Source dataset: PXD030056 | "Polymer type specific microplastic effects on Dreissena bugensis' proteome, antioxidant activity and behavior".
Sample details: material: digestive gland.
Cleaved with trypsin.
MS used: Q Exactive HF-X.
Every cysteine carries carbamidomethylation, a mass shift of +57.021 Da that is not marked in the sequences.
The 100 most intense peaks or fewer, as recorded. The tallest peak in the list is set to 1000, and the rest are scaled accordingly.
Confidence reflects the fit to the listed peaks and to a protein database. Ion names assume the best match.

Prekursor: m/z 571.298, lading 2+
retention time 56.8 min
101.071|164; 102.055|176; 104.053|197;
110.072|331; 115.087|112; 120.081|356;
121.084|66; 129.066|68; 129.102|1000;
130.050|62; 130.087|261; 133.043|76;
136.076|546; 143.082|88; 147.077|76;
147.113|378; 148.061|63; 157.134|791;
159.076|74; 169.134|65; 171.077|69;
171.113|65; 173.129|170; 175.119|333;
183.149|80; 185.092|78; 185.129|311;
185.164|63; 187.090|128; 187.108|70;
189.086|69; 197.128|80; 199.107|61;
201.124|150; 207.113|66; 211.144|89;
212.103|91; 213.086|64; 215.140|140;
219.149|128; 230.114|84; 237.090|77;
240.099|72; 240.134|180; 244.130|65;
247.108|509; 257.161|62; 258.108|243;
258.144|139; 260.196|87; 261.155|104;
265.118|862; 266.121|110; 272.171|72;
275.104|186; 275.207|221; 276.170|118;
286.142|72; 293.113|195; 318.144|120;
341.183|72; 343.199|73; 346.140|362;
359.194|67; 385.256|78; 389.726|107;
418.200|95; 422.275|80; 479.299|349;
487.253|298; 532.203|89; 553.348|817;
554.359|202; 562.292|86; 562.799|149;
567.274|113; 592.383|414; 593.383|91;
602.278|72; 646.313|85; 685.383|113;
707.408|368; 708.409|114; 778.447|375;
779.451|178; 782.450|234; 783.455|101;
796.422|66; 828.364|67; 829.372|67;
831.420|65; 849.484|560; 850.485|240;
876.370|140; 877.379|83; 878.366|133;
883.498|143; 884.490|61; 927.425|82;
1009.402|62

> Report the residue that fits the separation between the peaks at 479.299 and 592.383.
The observed gap, 113.084, agrees with the residue mass of leucine or isoleucine (L/I), 113.084.

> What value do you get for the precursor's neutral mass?
The calculation (m/z − 1.00728) × 2 returns 1140.581 Da.

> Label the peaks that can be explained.
147.11: y1, 275.21: y2, 422.28: y3, 479.30: y4, 592.38: y5, 707.41: y6, 778.45: y7, 389.73: y7²⁺, 849.48: y8, 293.11: b2, 129.10: y1-H2O, 130.09: y1-NH3, 275.10: b2-H2O, 346.14: b3-H2O, 532.20: b5-H2O, 102.06: a1, 265.12: a2, 562.29: p-H2O²⁺, 258.11: AAD internal, 286.14: DIG internal, 120.08: imm(F), 136.08: imm(Y), 121.08: imm(F) iso1, 266.12: a2 iso1, 593.38: y5 iso1, 708.41: y6 iso1, 779.45: y7 iso1, 850.49: y8 iso1

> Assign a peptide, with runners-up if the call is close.
EYAADIGFKK
Certainty: 99%

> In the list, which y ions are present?
y1, y2, y3, y4, y5, y6, y7 and y8.